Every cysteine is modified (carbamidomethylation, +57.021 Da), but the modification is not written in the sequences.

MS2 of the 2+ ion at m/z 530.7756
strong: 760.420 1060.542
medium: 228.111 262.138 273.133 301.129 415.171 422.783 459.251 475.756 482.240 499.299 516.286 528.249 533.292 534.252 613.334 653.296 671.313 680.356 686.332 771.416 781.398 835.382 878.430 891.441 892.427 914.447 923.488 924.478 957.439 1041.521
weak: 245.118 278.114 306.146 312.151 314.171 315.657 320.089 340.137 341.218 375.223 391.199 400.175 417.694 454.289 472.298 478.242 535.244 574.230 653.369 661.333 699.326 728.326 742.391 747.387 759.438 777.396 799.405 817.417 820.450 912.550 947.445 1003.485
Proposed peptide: HYGGLTGLN[Deamidated]K
Chance of being right: 0.99
Modified residues: deamidation on N9
Chemical formula: C47H73N13O15
Calculated mass: 1059.5349 Da
Error: +1.6 ppm
Intensity explained: 51%
Cleavages seen: 7 of 9
Precursor neutral mass: 1059.537 Da
Order taken from the database: T6-G7
Ions assigned:
m/z 262.14: y2
m/z 273.13: a2
m/z 278.11: YGG internal
m/z 301.13: b2
m/z 306.15: b6-H2O 2+
m/z 340.14: b3-H2O
m/z 375.22: y3
m/z 391.20: b8-H2O 2+
m/z 415.17: b4
m/z 528.25: b5
m/z 533.29: y5
m/z 686.33: b7
m/z 760.42: y8
m/z 771.42: a8
m/z 781.40: b8-H2O
m/z 799.41: b8
m/z 914.45: b9
m/z 923.49: y9
m/z 1060.54: precursor

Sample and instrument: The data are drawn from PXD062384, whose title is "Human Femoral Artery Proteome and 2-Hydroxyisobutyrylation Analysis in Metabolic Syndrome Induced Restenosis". Sample organism: Homo sapiens. Digestion enzyme: trypsin. Spectra were acquired on timsTOF Pro. Fragment peaks have been charge-reduced to 1+ wherever their charge could be determined.